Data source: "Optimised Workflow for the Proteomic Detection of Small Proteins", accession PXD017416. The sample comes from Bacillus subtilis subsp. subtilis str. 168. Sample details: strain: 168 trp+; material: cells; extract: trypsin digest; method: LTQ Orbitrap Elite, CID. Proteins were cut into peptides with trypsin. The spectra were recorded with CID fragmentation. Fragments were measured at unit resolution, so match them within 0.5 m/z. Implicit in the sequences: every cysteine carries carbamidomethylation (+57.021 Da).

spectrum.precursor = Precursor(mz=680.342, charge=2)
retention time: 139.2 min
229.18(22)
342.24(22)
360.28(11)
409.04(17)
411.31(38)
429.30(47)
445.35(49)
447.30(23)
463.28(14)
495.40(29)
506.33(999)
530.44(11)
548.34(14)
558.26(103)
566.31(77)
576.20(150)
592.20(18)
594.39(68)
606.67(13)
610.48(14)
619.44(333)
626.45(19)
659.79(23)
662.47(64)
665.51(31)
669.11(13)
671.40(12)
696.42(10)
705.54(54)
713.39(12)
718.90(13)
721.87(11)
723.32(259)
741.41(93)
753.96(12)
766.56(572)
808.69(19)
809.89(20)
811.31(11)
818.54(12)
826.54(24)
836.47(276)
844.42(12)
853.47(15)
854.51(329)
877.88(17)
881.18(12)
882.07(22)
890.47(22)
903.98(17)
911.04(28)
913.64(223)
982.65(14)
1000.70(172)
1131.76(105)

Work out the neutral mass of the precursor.
1358.669 Da [(m/z − 1.00728) × 2].

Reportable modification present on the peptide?
The answer is no.

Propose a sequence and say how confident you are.
EVMSFFLPSFR
Chance of being right: 99%

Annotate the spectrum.
y4 = 506.33, y5 = 619.44, y6 = 766.56, y7 = 913.64, y8 = 1000.70, y9 = 1131.76, b2 = 229.18, b4 = 447.30, b5 = 594.39, b6 = 741.41, b7 = 854.51, b3-H2O = 342.24, b4-H2O = 429.30, b6-H2O = 723.32, b7-H2O = 836.47, a7 = 826.54

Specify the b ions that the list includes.
b2, b4, b5, b6 and b7.

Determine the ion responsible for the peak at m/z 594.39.
Peak m/z 594.39 -> b5: the first 5 residues (EVMSF), charge 1+.

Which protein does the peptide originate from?
Surfactin synthase thioesterase subunit (srfAD, Q08788), residues 151 to 161.